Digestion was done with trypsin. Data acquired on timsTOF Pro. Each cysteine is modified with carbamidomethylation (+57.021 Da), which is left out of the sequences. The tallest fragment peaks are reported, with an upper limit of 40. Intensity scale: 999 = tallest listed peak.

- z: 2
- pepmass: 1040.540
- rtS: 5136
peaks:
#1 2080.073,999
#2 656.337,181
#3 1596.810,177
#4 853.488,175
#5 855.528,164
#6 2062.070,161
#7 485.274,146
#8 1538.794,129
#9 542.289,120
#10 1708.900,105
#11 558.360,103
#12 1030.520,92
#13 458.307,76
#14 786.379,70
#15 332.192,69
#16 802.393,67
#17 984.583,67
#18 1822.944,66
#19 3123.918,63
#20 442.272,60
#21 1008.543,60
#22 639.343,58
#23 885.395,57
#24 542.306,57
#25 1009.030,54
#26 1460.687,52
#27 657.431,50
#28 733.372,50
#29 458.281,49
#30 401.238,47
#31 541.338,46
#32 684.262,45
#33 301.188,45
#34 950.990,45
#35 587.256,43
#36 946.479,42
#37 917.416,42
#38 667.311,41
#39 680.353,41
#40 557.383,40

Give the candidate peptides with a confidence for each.
1. VASNLGPM[+15.9949]YFEPTVIINAK, firm

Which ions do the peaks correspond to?
y3 = 332.192, b5 = 485.274, y5-NH3 = 541.338, b6 = 542.289, y5 = 558.360, b7 = 639.343, y6 = 657.431, b8 = 786.379, y8 = 855.528, y17-H2O^2 = 946.479, y9 = 984.583, prec-CH4SO^2 = 1008.543, y13 = 1538.794, y15 = 1708.900, y16 = 1822.944, prec = 2080.073